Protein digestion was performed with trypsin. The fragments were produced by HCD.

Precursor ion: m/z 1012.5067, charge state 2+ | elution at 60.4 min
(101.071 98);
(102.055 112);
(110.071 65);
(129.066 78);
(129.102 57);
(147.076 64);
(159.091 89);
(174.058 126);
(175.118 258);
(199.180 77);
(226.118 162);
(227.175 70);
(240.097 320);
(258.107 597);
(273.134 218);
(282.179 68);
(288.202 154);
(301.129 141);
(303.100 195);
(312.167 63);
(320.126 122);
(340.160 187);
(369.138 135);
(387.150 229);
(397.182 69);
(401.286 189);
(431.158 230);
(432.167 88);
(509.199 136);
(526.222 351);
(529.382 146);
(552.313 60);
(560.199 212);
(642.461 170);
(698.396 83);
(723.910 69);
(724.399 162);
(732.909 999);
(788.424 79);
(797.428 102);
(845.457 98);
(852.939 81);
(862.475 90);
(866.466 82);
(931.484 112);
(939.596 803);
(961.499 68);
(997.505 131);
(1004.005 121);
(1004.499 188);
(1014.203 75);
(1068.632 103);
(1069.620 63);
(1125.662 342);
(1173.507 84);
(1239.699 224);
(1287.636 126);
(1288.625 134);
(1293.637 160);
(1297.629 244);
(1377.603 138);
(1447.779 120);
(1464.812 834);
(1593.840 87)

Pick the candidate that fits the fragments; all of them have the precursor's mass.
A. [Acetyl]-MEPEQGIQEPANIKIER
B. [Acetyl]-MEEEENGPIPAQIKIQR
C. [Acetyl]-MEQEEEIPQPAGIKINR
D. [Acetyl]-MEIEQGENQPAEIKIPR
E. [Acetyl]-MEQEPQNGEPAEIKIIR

E fits best. How many b and y ions match? 4 for A, 3 for B, 9 for C, 3 for D and 17 for E.

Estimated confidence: 0.99
Explained peaks: imm Q 101.071; imm E 102.055; b1 174.058; y1 175.118; int(II-CO) 199.180; int(PQ) 226.118; int(II) 227.175; int(EQ-H2O) 240.097; int(EQ) 258.107; y2 288.202; b2 303.100; int(PQN) 340.160; int(EQE-H2O) 369.138; int(EQE) 387.150; int(PQNG) 397.182; y3 401.286; b3 431.158; int(PQNGE) 526.222; y4 529.382; b4 560.199; y5 642.461; y13-H2O++ 723.910; y13-NH3++ 724.399; y13++ 732.909; y14-H2O++ 788.424; y14++ 797.428; y15-NH3++ 852.939; y8 939.596; y9 1068.632; y10 1125.662; y11 1239.699; y13-NH3 1447.779; y13 1464.812; y14 1593.840